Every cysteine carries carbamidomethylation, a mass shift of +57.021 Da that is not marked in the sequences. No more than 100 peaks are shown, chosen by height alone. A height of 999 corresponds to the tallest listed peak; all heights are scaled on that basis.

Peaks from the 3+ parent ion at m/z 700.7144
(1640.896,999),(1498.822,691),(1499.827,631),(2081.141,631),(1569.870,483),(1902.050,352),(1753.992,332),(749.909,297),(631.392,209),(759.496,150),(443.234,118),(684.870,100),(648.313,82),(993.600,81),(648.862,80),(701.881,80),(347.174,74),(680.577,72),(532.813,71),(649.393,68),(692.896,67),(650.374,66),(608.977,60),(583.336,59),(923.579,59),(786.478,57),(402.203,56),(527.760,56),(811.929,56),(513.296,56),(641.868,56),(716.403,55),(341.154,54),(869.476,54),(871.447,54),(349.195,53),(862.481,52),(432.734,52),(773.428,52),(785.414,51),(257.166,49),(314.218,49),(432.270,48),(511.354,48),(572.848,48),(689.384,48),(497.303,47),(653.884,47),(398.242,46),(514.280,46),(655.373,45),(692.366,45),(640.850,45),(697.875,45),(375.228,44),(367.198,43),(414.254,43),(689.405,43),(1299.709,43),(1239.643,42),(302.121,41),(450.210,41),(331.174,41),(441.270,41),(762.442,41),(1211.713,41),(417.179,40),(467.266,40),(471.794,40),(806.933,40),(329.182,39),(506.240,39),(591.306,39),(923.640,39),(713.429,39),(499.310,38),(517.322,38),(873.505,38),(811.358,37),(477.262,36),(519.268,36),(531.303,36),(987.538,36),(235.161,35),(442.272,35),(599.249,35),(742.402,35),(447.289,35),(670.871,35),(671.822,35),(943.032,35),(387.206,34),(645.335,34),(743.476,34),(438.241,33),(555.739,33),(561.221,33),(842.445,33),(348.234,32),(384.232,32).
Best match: QAFIAAAESFAAYKGTVAKR
Probability correct: 90%
Molecular formula: C96H150N26O27 | Mass error: +2.4 ppm | Share of listed intensity explained: 51% | Bonds covered: 9 of 19 | Measured neutral mass: 2099.121 Da | Residues the ladder does not order: Q1-F3, A7-S9, A12-Y13, G15-R20
Fragment ions: 347.174: b_3 | 443.234: b_4-NH3 | 497.303: y_9++ | 513.296: b_5-H2O | 514.280: b_5-NH3 | 531.303: b_5 | 532.813: y_10++ | 631.392: y_6 | 640.850: y_12-H2O++ | 655.373: b_7-H2O | 749.909: y_14++ | 759.496: y_7 | 785.414: y_15++ | 811.929: y_16-H2O++ | 871.447: b_9-H2O | 993.600: y_9 | 1211.713: y_11 | 1498.822: y_14 | 1499.827: y_14 iso1 | 1569.870: y_15 | 1640.896: y_16 | 1753.992: y_17

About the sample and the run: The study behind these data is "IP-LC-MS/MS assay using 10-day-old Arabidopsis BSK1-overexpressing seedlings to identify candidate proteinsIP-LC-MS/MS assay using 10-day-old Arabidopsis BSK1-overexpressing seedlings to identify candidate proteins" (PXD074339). Sampled organism(s): Arabidopsis thaliana. Sample conditions: material: seedlings; time: 10 days; extract: anti-GFP immunoprecipitation. The sample was digested using trypsin. The fragmentation method was CID, and the measurements were made on timsTOF Pro.